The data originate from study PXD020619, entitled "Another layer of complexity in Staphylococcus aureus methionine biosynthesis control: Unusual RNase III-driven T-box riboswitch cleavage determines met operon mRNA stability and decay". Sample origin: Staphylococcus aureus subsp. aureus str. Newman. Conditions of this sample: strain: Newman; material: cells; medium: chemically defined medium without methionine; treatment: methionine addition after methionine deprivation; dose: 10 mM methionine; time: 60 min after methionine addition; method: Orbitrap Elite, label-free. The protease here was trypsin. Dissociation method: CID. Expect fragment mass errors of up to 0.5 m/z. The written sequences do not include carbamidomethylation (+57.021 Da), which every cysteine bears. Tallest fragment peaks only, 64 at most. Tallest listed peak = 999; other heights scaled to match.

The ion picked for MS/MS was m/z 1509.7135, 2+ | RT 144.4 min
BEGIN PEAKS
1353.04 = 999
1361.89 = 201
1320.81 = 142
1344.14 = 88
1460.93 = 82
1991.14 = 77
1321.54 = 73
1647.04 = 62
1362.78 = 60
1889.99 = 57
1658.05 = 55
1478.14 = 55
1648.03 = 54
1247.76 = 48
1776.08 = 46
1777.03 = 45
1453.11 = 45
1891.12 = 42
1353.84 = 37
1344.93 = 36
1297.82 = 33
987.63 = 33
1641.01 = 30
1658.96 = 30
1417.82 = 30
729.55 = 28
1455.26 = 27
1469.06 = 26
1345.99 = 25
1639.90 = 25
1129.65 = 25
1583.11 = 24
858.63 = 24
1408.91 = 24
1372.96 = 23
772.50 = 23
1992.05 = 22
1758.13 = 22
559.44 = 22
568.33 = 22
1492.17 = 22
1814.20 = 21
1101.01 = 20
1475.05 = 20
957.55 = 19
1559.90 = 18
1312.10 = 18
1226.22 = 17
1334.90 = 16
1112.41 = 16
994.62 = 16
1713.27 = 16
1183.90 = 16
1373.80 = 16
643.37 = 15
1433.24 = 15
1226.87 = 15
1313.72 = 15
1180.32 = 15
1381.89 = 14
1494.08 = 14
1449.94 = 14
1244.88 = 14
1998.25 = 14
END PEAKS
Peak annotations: 559.44 = y5+, 729.55 = y7+, 987.63 = y9+, 1247.76 = y11+, 1361.89 = y12+, 1460.93 = y13+, 1647.04 = y14+, 1776.08 = y15+, 1889.99 = y16+, 1991.14 = y17+, 1353.04 = y25++, 1453.11 = y27++, 568.33 = b6+, 772.50 = b8+, 1129.65 = b12+, 1372.96 = b14+, 1658.05 = b16+, 1758.13 = y15-H2O+, 1344.14 = y25-H2O++, 1639.90 = b16-H2O+, 1641.01 = b16-NH3+, 1362.78 = y12+ iso1, 1373.80 = b14+ iso1, 1648.03 = y14+ iso1, 1658.96 = b16+ iso1, 1777.03 = y15+ iso1, 1992.05 = y17+ iso1
Sequence: NAEPGVGFNAATNEWVNM(+15.99)LEEGIVDPTK
Conf.: confident
Other candidates: none
Chemical formula: C131H200N34O46S; Theoretical neutral mass: 3017.4077 Da; Matched intensity: 70%; Cleavages seen: 14 of 27; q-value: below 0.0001; Protein match: Chaperonin GroEL (groEL, A6QIM7); Position in protein: 468-495; Precursor neutral mass: 3017.412 Da; Stretches of unproven order: A2-E3, P4-V6, G7-F8, N9-A11, M18-L19, G22-I23, V24-K28